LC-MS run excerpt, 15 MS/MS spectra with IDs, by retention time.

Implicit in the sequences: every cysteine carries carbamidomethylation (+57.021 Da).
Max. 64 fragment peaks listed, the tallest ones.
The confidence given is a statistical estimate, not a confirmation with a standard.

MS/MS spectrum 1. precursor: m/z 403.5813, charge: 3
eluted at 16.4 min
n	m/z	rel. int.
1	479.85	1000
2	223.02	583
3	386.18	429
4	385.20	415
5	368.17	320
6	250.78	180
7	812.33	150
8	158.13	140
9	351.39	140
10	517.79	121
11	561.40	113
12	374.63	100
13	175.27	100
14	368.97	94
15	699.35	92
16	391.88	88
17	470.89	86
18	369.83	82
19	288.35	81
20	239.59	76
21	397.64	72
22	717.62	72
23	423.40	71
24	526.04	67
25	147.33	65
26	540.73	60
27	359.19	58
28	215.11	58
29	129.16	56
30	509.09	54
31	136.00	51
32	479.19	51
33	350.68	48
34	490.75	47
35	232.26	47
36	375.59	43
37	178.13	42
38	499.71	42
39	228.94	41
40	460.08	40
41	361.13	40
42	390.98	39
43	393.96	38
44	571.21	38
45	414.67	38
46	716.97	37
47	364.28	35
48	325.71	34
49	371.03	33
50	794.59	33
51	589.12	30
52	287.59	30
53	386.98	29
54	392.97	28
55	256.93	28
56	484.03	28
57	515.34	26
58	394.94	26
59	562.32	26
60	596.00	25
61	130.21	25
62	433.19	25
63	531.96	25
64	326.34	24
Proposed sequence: SYLKKESLIK, probability 99%
Share of listed intensity explained: 36%
Observed mass: 1207.722 Da
Ion assignments:
147.33  y(1)
717.62  y(6)
423.40  y(7)(2+)
479.85  y(8)(2+)
561.40  y(9)(2+)
364.28  b(3)
250.78  b(6)(3+)
531.96  b(9)(2+)
470.89  y(8)-H2O(2+)
223.02  a(2)

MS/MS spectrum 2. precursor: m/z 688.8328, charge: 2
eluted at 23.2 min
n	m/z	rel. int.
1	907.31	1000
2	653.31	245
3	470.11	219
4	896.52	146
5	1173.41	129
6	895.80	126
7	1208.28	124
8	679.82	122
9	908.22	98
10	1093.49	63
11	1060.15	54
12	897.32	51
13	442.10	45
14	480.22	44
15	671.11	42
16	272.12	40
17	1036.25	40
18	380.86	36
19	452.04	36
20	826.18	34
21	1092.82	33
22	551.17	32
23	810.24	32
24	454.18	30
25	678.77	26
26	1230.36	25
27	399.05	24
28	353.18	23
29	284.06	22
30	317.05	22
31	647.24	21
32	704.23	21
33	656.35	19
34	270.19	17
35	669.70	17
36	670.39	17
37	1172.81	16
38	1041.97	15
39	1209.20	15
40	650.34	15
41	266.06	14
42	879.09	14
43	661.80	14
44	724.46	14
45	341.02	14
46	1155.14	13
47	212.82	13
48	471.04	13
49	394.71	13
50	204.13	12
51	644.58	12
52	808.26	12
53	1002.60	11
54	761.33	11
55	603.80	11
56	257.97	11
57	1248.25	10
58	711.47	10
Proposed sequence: APDGEPCVAYIGK, probability 99%
Share of listed intensity explained: 73%
Observed mass: 1375.651 Da
Ion assignments:
317.05  y(3)
480.22  y(4)
551.17  y(5)
810.24  y(7)
907.31  y(8)
454.18  y(8)(2+)
1036.25  y(9)
1093.49  y(10)
1208.28  y(11)
653.31  y(12)(2+)
284.06  b(3)
470.11  b(5)
826.18  b(8)
1060.15  b(10)
1173.41  b(11)
1230.36  b(12)
452.04  b(5)-H2O
442.10  a(5)
679.82  parent-H2O(2+)
471.04  b(5) isotope
908.22  y(8) isotope
1209.20  y(11) isotope

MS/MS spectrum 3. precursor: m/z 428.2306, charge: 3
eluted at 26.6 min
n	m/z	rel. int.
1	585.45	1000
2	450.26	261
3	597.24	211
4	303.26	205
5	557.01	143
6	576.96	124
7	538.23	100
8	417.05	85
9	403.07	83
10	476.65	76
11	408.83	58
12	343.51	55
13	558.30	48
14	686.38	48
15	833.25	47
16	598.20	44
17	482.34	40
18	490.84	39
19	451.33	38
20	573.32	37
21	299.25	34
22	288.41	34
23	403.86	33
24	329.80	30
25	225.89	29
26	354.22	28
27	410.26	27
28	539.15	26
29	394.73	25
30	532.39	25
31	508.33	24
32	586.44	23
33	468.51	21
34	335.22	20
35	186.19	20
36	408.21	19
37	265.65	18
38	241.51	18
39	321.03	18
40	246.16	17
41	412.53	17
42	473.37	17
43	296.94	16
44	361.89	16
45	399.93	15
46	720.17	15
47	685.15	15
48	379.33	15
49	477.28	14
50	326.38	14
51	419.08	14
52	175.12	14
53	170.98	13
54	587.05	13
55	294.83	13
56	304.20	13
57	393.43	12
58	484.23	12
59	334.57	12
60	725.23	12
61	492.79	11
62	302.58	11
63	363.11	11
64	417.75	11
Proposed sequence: IGKQMQFFGAR, probability 99%
Share of listed intensity explained: 64%
Observed mass: 1281.670 Da
Ion assignments:
303.26  y(3)
450.26  y(4)
597.24  y(5)
557.01  y(9)(2+)
585.45  y(10)(2+)
558.30  b(5)
686.38  b(6)
417.05  b(7)(2+)
490.84  b(8)(2+)
576.96  y(10)-NH3(2+)
410.26  b(4)-NH3
451.33  y(4) isotope
598.20  y(5) isotope

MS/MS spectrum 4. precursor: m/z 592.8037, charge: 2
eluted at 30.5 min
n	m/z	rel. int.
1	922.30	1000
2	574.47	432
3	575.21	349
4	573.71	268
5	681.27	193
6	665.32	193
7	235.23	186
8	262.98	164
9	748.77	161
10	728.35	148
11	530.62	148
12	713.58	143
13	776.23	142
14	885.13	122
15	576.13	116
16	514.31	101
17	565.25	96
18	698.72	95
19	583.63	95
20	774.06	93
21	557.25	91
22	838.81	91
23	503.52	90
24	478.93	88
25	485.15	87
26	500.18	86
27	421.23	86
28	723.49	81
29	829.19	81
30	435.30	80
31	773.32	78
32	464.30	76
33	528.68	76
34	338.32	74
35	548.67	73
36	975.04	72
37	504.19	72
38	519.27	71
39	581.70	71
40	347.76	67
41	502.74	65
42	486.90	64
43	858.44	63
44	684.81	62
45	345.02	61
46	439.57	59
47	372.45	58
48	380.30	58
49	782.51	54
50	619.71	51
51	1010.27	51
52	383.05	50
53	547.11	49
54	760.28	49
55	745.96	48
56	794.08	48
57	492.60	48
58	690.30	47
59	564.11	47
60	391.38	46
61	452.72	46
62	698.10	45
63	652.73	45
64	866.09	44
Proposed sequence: YVAGLDDIYR, probability 98%
Share of listed intensity explained: 25%
Observed mass: 1183.593 Da
Ion assignments:
681.27  y(5)
922.30  y(8)
262.98  b(2)
504.19  b(5)
1010.27  b(9)
776.23  y(6)-H2O
829.19  b(8)-H2O
583.63  parent-H2O(2+)

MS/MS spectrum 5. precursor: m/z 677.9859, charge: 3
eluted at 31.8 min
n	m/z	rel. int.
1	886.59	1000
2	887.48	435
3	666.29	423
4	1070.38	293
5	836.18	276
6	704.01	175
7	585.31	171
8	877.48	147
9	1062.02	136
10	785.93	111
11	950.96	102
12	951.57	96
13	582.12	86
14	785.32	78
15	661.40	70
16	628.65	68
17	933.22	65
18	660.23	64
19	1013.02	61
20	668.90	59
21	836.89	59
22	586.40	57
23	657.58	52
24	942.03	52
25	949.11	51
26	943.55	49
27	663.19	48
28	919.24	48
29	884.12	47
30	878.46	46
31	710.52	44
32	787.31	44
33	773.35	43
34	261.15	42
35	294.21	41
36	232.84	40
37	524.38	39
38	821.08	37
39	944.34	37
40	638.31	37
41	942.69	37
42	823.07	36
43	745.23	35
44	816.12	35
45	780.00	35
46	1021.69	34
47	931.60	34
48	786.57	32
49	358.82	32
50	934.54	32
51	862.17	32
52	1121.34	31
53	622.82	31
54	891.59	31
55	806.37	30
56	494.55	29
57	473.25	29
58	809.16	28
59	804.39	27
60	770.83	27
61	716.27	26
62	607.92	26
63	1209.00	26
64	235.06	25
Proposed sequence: METTYEDFLADKDVQAR, probability 99%
Share of listed intensity explained: 37%
Observed mass: 2030.936 Da
Ion assignments:
473.25  y(4)
716.27  y(6)
582.12  y(10)(2+)
704.01  y(12)(2+)
836.18  y(14)(2+)
886.59  y(15)(2+)
950.96  y(16)(2+)
261.15  b(2)
877.48  y(15)-H2O(2+)
585.31  y(15)-H2O(3+)

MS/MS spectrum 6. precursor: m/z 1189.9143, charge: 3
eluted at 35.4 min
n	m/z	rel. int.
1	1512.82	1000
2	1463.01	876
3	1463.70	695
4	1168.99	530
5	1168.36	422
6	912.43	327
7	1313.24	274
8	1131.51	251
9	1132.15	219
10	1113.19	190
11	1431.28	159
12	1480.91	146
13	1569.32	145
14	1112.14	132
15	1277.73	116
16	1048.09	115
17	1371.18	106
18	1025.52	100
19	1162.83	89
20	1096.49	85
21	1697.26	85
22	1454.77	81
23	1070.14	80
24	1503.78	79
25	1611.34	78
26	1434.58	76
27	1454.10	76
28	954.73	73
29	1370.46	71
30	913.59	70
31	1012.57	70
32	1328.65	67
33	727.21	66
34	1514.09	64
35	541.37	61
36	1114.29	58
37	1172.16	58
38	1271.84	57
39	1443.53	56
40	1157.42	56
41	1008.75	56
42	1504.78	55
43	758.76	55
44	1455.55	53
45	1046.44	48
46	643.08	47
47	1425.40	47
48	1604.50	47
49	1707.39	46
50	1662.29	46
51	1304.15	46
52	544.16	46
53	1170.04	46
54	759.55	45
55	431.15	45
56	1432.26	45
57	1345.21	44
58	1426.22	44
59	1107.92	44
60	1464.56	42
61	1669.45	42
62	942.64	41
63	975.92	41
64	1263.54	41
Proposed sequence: TEEAIVGQDAFALKAYSNTDM[+15.9949]AEAIGQSVGHTAR, probability 99%
Share of listed intensity explained: 59%
Observed mass: 3566.721 Da
Ion assignments:
541.37  y(5)
727.21  y(7)
912.43  y(9)
1025.52  y(10)
1096.49  y(11)
1443.53  y(14)
1012.57  y(19)(2+)
1048.09  y(20)(2+)
1112.14  y(21)(2+)
1168.99  y(22)(2+)
1277.73  y(24)(2+)
1313.24  y(25)(2+)
1434.58  y(27)(2+)
1463.01  y(28)(2+)
1512.82  y(29)(2+)
1569.32  y(30)(2+)
1669.45  y(32)(2+)
1113.19  y(32)(3+)
431.15  b(4)
544.16  b(5)
1172.16  b(22)(2+)
1514.09  b(29)(2+)
1611.34  b(31)(2+)
1697.26  b(33)(2+)
1132.15  b(33)(3+)
1304.15  y(25)-H2O(2+)
913.59  y(9) isotope

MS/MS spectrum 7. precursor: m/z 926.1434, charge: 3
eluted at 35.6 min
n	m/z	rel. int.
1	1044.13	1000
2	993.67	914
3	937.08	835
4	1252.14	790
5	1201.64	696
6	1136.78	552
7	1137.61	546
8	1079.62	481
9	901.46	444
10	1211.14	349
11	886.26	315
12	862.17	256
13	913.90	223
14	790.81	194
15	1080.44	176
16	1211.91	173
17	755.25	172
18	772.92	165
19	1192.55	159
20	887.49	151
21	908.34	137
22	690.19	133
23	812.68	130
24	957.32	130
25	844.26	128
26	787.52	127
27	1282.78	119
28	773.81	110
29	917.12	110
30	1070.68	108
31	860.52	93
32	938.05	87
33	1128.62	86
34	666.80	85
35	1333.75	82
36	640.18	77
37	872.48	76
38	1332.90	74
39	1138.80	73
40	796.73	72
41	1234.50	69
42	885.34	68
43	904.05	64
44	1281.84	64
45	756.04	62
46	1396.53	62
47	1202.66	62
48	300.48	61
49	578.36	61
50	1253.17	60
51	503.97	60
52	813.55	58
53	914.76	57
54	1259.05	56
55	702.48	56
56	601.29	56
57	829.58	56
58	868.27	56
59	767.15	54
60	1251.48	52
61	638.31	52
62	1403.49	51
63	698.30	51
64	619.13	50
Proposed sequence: SGETEDATIADIAVATNAGQIKTGSLSR, probability 90%
Share of listed intensity explained: 55%
Observed mass: 2775.408 Da
Ion assignments:
1332.90  y(13)
666.80  y(13)(2+)
702.48  y(14)(2+)
787.52  y(16)(2+)
844.26  y(17)(2+)
901.46  y(18)(2+)
937.08  y(19)(2+)
993.67  y(20)(2+)
1044.13  y(21)(2+)
1079.62  y(22)(2+)
1136.78  y(23)(2+)
1252.14  y(25)(2+)
619.13  b(6)
690.19  b(7)
957.32  b(10)-H2O
1192.55  b(25)-H2O(2+) or y(24)-H2O(2+)
1201.64  y(24)(2+) or b(25)(2+)

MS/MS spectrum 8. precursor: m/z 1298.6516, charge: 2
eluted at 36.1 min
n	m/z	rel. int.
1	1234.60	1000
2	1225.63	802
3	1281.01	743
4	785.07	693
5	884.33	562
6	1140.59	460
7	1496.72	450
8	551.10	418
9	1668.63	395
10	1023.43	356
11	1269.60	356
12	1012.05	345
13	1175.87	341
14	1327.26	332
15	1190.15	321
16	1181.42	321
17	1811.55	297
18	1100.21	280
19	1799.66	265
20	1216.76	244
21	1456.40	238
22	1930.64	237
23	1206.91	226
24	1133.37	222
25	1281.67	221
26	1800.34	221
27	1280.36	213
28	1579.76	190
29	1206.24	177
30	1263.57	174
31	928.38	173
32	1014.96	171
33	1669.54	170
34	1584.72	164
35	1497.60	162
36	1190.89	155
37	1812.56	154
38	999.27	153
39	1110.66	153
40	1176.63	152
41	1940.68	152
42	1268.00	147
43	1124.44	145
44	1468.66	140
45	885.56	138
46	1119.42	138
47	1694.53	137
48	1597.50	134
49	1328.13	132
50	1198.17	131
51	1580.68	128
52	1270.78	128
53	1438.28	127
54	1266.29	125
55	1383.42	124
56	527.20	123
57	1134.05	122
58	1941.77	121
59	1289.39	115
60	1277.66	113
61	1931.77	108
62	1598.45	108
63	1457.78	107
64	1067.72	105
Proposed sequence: ALGREEEVQKENLTAMMDGYIAK, probability 99%
Share of listed intensity explained: 61%
Observed mass: 2595.289 Da
Ion assignments:
551.10  y(5)
928.38  y(8)
999.27  y(9)
1100.21  y(10)
1327.26  y(12)
1456.40  y(13)
1584.72  y(14)
1811.55  y(16)
1940.68  y(17)
1206.24  y(21)(2+)
527.20  b(5)
785.07  b(7)
884.33  b(8)
1012.05  b(9)
1140.59  b(10)
1269.60  b(11)
1383.42  b(12)
1496.72  b(13)
1597.50  b(14)
1668.63  b(15)
1799.66  b(16)
1930.64  b(17)
1023.43  b(18)(2+)
1133.37  b(20)(2+)
1190.15  b(21)(2+)
1225.63  b(22)(2+)
1694.53  y(15)-H2O
1289.39  parent-H2O(2+)
1270.78  b(11) isotope
1328.13  y(12) isotope
1497.60  b(13) isotope
1598.45  b(14) isotope
1669.54  b(15) isotope
1812.56  y(16) isotope
1931.77  b(17) isotope
1941.77  y(17) isotope

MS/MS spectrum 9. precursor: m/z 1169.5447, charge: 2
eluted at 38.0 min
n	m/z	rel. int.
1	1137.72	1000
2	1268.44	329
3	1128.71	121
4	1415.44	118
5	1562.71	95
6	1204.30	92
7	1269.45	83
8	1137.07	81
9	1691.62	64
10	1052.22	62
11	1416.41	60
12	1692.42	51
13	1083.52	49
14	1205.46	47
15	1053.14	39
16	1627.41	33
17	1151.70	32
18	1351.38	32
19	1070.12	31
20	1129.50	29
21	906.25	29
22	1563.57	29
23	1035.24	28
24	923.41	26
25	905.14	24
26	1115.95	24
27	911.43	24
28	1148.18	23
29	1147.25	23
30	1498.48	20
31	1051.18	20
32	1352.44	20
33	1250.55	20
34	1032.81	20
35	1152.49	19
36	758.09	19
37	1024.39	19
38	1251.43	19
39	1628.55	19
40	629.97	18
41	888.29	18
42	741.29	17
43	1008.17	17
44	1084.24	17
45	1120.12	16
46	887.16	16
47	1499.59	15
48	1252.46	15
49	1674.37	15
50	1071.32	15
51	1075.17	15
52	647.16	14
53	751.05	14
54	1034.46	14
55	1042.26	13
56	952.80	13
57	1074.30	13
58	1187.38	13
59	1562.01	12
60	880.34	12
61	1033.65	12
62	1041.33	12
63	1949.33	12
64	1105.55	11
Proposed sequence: TATCNVEFFPM[+15.9949]LCGSAFKNK, probability 99%
Share of listed intensity explained: 35%
Observed mass: 2337.075 Da
Ion assignments:
911.43  y(8)
1268.44  y(11)
1415.44  y(12)
1562.71  y(13)
1691.62  y(14)
1083.52  y(18)(2+)
923.41  b(8)
1070.12  b(9)
905.14  b(8)-H2O
906.25  b(8)-NH3
1052.22  b(9)-H2O
1627.41  b(14)-NH3
1269.45  y(11) isotope
1416.41  y(12) isotope
1563.57  y(13) isotope
1628.55  b(14)-NH3 isotope
1692.42  y(14) isotope

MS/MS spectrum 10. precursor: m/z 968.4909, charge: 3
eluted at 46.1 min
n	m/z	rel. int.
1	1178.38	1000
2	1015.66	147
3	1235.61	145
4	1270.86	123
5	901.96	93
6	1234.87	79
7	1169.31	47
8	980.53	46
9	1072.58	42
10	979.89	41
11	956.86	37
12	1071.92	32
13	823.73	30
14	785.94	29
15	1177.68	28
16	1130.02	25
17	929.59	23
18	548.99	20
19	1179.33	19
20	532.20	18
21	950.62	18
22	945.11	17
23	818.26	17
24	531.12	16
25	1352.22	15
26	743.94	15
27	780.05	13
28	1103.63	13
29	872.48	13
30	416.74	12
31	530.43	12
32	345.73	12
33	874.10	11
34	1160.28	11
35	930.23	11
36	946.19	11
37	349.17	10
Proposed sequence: EAYANPDLATNEAYQYAAIRNILYR, probability 90%
Share of listed intensity explained: 76%
Observed mass: 2902.451 Da
Ion assignments:
979.89  y(16)(2+)
1015.66  y(17)(2+)
1071.92  y(18)(2+)
1130.02  y(19)(2+)
1178.38  y(20)(2+)
785.94  y(20)(3+)
823.73  y(21)(3+)
1270.86  y(22)(2+)
901.96  y(23)(3+)
1169.31  y(20)-H2O(2+)
1235.61  y(21)(2+) or y(10)-NH3

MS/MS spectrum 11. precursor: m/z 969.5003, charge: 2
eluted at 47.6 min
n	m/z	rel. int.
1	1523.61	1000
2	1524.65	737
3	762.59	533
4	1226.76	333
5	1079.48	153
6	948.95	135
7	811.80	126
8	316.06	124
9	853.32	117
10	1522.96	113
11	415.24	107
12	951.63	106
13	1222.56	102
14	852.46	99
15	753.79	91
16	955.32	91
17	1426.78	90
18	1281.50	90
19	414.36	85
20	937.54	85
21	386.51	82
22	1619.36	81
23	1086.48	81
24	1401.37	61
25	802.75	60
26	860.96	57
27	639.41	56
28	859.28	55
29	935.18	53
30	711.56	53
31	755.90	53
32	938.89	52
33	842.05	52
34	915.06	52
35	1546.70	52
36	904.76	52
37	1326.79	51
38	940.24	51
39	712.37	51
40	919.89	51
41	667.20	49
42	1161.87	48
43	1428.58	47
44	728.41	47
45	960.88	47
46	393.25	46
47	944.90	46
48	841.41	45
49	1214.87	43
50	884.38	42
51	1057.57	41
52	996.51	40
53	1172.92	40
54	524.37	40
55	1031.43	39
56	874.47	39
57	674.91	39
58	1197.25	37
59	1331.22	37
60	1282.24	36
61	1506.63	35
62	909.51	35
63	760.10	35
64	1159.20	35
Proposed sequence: IMAVPTVFLNGEEFASGR, probability 90%
Share of listed intensity explained: 54%
Observed mass: 1936.986 Da
Ion assignments:
852.46  y(8)
1079.48  y(10)
1226.76  y(11)
1426.78  y(13)
1523.61  y(14)
762.59  y(14)(2+)
811.80  y(15)(2+)
316.06  b(3)
415.24  b(4)
859.28  b(8)
1086.48  b(10)
1506.63  y(14)-NH3
841.41  b(8)-H2O
1524.65  y(14) isotope

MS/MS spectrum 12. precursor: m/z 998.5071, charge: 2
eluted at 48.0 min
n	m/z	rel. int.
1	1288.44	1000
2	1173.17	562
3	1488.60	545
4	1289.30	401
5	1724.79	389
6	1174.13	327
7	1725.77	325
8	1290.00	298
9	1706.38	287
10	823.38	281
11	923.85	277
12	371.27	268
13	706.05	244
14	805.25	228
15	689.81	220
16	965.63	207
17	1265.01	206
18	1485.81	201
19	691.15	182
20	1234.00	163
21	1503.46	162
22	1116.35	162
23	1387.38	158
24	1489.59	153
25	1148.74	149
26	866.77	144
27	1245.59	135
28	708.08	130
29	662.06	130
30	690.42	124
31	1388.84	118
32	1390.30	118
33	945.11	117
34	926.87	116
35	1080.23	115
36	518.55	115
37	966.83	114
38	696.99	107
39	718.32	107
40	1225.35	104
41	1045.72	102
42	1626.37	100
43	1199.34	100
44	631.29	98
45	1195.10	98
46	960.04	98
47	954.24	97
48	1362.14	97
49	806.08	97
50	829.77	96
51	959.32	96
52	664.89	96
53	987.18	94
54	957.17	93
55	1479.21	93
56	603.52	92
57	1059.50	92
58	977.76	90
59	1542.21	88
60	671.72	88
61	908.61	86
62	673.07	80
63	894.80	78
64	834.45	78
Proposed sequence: GFGFVTVDPNESDLFVPR, probability 90%
Share of listed intensity explained: 45%
Observed mass: 1995.000 Da
Ion assignments:
371.27  y(3)
631.29  y(5)
1173.17  y(10)
1288.44  y(11)
1387.38  y(12)
1488.60  y(13)
708.08  b(7)
823.38  b(8)
1724.79  b(16)
690.42  b(7)-H2O
805.25  b(8)-H2O
806.08  b(8)-H2O isotope
1174.13  y(10) isotope
1289.30  y(11) isotope
1489.59  y(13) isotope
1725.77  b(16) isotope

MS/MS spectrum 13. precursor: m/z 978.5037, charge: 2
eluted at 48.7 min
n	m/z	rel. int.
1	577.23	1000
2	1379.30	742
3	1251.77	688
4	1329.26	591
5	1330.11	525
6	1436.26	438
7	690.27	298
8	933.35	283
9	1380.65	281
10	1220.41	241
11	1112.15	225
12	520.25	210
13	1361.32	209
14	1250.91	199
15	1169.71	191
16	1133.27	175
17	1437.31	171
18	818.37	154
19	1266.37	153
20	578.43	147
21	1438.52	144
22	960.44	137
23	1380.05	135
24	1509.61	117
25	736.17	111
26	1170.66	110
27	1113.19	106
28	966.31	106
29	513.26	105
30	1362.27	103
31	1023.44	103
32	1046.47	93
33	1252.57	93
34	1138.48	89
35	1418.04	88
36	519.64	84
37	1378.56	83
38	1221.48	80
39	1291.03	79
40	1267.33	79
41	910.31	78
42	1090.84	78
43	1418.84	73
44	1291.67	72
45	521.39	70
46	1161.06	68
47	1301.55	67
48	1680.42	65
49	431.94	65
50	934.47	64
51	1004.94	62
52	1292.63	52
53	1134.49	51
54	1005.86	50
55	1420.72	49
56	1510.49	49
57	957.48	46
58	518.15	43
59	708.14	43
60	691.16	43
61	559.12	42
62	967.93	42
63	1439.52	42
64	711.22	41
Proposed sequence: YGLIAFASSLDQIGPM[+15.9949]TR, probability 99%
Share of listed intensity explained: 44%
Observed mass: 1954.993 Da
Ion assignments:
520.25  y(4)
577.23  y(5)
690.27  y(6)
818.37  y(7)
933.35  y(8)
1046.47  y(9)
1133.27  y(10)
1220.41  y(11)
1291.67  y(12)
1509.61  y(14)
518.15  b(5)
736.17  b(7)
910.31  b(9)
1023.44  b(10)
1138.48  b(11)
1266.37  b(12)
1379.30  b(13)
559.12  y(5)-H2O
1420.72  y(13)-H2O
708.14  a(7)
521.39  y(4) isotope
691.16  y(6) isotope
934.47  y(8) isotope
1221.48  y(11) isotope
1267.33  b(12) isotope
1292.63  y(12) isotope
1510.49  y(14) isotope

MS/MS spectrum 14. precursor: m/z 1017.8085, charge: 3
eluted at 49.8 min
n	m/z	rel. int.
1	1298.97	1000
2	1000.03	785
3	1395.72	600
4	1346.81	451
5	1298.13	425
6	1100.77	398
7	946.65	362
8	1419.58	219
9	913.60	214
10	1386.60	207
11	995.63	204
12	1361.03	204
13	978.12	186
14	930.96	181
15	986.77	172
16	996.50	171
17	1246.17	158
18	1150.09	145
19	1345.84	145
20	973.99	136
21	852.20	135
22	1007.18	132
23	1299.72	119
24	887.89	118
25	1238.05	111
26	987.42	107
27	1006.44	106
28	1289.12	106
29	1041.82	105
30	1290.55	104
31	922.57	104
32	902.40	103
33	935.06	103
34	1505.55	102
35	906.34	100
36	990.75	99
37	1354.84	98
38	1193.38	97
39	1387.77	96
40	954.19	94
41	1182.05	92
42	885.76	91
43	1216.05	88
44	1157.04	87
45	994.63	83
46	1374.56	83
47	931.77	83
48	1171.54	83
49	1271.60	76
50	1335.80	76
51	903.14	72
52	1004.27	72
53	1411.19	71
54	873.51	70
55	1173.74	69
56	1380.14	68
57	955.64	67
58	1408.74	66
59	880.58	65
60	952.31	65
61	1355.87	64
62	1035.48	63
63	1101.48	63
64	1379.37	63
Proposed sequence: EAMSSDFSWKEPAKDYLDVYQSLVNE, probability 90%
Share of listed intensity explained: 15%
Observed mass: 3050.404 Da
Ion assignments:
852.20  y(7)
1006.44  y(17)(2+)
1216.05  y(20)(2+)
1100.77  b(19)(2+)
1182.05  b(20)(2+)
1246.17  b(21)(2+)
1395.72  b(24)(2+) or b(12)

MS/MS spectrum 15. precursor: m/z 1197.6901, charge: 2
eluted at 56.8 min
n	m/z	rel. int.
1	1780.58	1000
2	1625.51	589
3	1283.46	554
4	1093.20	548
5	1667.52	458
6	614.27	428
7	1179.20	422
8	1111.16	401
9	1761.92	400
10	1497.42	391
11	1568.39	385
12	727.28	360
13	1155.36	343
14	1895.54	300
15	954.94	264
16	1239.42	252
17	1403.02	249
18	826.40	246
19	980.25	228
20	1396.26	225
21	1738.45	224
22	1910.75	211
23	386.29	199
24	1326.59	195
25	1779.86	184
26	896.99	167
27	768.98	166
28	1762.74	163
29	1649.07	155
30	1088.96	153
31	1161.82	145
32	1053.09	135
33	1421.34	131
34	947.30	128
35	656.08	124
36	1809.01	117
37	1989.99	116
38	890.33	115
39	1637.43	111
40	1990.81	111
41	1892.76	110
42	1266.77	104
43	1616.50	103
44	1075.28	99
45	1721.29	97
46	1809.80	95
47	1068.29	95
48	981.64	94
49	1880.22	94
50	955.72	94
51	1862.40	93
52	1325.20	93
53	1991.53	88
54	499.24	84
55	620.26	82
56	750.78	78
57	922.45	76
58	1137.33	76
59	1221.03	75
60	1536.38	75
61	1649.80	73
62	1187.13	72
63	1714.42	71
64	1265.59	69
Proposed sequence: EQLLTAIQTLQSLEVIDLPAAK, probability 99%
Share of listed intensity explained: 58%
Observed mass: 2393.366 Da
Ion assignments:
499.24  y(5)
614.27  y(6)
727.28  y(7)
826.40  y(8)
1068.29  y(10)
1155.36  y(11)
1283.46  y(12)
1497.42  y(14)
1625.51  y(15)
1910.75  y(18)
656.08  b(6)
768.98  b(7)
1111.16  b(10)
1239.42  b(11)
1326.59  b(12)
1568.39  b(14)
1667.52  b(15)
1780.58  b(16)
1895.54  b(17)
1137.33  y(11)-H2O
1265.59  y(12)-H2O
1892.76  y(18)-H2O
980.25  b(9)-H2O
1093.20  b(10)-H2O
1649.80  b(15)-H2O

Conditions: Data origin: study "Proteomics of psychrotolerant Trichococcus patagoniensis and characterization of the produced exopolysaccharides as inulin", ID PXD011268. Organism(s): Trichococcus patagoniensis. Cells lysed by French press; 40 µg protein run briefly on SDS gel, Coomassie stained, reduced and carbamidomethylated, cut into 4 slices, in-gel trypsin digestion; nanoLC–LTQ-Orbitrap XL MS/MS. Conditions of this sample: strain: DSM 18806T; material: cells; treatment: growth at 0 °C; extract: French press lysate, in-gel tryptic digest; fraction: gel slice b. Cleavage enzyme: trypsin. Fragmentation was carried out by CID. Expect fragment mass errors of up to 0.5 m/z.